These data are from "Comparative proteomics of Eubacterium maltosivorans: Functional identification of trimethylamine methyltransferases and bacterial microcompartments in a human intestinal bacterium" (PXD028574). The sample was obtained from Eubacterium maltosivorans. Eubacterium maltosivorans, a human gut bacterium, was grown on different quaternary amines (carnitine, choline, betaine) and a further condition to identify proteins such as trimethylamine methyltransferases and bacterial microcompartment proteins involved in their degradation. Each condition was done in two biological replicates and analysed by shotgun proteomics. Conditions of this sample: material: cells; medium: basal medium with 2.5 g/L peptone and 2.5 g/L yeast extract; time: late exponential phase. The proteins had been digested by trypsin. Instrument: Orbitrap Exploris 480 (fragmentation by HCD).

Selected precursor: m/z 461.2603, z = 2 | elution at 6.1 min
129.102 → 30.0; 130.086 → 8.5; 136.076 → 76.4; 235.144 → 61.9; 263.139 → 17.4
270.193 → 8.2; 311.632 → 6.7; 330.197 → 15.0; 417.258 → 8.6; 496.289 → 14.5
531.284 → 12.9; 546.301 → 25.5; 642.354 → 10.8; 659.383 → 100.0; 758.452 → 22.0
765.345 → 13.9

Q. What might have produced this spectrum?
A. YVLENRK
Certainty: almost certain, 99%
Competing matches: none

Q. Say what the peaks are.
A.
417.258	y_3
546.301	y_4
659.383	y_5
330.197	y_5^2+
758.452	y_6
263.139	b_2
129.102	y_1-H2O
130.086	y_1-NH3
642.354	y_5-NH3
235.144	a_2
136.076	immonium Y

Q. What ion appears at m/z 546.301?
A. m/z 546.301 represents y_4, namely the last 4 residues (ENRK), charge 1+.

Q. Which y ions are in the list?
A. y3, y4, y5 and y6.

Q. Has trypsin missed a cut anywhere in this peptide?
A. Yes: after R6 (1 in all).